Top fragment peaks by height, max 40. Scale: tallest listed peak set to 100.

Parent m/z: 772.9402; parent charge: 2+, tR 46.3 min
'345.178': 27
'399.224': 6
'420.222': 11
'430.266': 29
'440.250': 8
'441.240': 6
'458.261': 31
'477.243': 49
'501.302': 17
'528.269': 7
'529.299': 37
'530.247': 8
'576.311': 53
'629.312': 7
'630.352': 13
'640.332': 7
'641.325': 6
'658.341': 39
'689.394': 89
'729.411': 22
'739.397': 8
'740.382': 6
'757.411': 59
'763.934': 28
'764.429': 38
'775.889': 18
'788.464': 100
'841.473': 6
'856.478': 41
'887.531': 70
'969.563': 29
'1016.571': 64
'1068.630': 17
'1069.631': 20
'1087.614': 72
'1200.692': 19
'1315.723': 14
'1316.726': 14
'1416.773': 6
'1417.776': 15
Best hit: KTDIAEVVLVGGSTR
Confidence: 99%
Calculated monoisotopic mass: 1543.8570 Da | Error: +5.7 ppm | Share of listed intensity explained: 92% | Bond coverage: 11 of 14 | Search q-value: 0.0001 | Residues whose order the peaks leave open: G12-R15
Peak annotations: y8 at 788.464; y7 at 689.394; y11 at 1087.614; y9 at 887.531; y10 at 1016.571; b7 at 757.411; y6 at 576.311; y5 at 477.243; b8 at 856.478; b6 at 658.341; precursor-NH3++ at 764.429; b5 at 529.299; b4 at 458.261; b9 at 969.563; a4 at 430.266; precursor-H2O++ at 763.934; b3 at 345.178; a7 at 729.411; b10 isotope at 1069.631; y12 at 1200.692; a5 at 501.302; b10 at 1068.630; y13 isotope at 1316.726; y13 at 1315.723; y4 at 420.222; b4-H2O at 440.250; b7-H2O at 739.397; b6-H2O at 640.332; y14 at 1416.773; b7-NH3 at 740.382; int AEVV at 399.224

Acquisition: Sample organism: Adineta vaga. Sample conditions: material: whole animal soluble protein extract. Enzyme: trypsin. Instrument used: timsTOF Pro.